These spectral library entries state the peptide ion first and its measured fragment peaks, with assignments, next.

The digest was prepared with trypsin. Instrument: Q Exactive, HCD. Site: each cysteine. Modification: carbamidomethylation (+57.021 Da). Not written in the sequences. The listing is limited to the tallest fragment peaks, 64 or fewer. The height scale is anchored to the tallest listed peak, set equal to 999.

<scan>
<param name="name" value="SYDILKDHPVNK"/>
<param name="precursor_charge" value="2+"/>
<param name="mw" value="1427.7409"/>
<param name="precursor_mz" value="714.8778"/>
<mzs>110.071 129.102 130.086 136.076 147.113 169.133 175.119 178.086 197.128 199.181 201.123 209.092 223.107 226.118 229.118 235.119 239.113 242.186 243.145 244.129 251.102 253.093 261.155 279.097 311.171 360.224 366.129 381.188 437.242 439.267 440.249 451.219 457.277 475.774 479.213 494.273 532.318 570.806 576.325 589.829 592.295 594.335 607.357 641.824 642.323 690.395 705.867 706.372 709.362 722.382 804.436 817.406 819.451 835.417 837.458 934.519 944.483 950.541 972.477 1063.624 1075.571 1140.607 1168.598 1178.652</mzs>
<intensities>65 430 118 169 168 82 41 41 69 40 178 67 972 145 62 59 45 50 63 145 305 45 562 85 91 79 999 64 70 39 56 131 469 51 189 45 55 89 115 81 65 212 41 40 47 41 48 85 155 39 42 53 44 109 281 41 86 242 190 69 73 43 95 134</intensities>
<ann>"imm(H)" "y1-H2O" "y1-NH3" "imm(Y)" "y1" "internal-PV-CO" "" "" "internal-PV" "" "internal-DI-CO" "" "a2" "" "internal-DI" "internal-HP" "" "internal-LK" "y2-H2O" "y2-NH3" "b2" "internal-DH" "y2" "internal-YD" "internal-PVN" "y3" "b3" "internal-KDH" "" "y4-H2O" "y4-NH3" "a4" "y4" "y8 2+" "b4" "internal-LKDH" "y9 2+" "" "" "y10 2+" "b5" "y5" "" "b11 2+" "b11 2+ M+1" "" "precursor-H2O 2+" "" "y6" "" "" "b7-H2O" "y7-H2O" "b7" "y7" "" "a8" "y8" "b8" "y9" "" "a10" "b10" "y10"</ann>
</scan>
Confidence in the match: 0.99